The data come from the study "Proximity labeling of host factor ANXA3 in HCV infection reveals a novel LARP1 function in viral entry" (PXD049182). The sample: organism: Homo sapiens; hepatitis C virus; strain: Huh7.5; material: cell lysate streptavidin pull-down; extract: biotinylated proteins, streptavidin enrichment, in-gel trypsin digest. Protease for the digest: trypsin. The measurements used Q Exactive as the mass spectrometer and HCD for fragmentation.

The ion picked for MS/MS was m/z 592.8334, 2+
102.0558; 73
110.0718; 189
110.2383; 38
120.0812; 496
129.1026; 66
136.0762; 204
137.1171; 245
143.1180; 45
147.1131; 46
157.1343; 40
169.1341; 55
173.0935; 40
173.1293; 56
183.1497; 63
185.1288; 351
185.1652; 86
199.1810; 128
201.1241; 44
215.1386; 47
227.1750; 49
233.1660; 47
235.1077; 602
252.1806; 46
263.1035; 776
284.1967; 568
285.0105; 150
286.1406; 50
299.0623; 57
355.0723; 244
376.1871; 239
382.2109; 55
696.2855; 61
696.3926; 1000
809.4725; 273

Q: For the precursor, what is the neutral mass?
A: Neutral mass = 2 × (m/z − 1.00728) = 1183.652 Da.

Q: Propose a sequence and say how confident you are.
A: DFILPISDVR(+10) (prob. 0.99)

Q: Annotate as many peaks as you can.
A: F immonium (120.0812), internal IS-CO (173.1293), y1 (185.1288), internal IL-CO (199.1810), internal IS (201.1241), internal IL (227.1750), a2 (235.1077), b2 (263.1035), y2 (284.1967), b3 (376.1871), y6 (696.3926), y7 (809.4725)

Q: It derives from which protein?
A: Monofunctional C1-tetrahydrofolate synthase, mitochondrial (MTHFD1L, Q6UB35, Homo sapiens), residues 926 to 935.

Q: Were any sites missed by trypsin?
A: No site was missed.

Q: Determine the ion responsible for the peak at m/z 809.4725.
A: Ion y7 is the peak at m/z 809.4725: the last 7 residues (LPISDVR), charge 1+.

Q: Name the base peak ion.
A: The peak at m/z 696.3926 comes from y6, that is, the last 6 residues (PISDVR), charge 1+.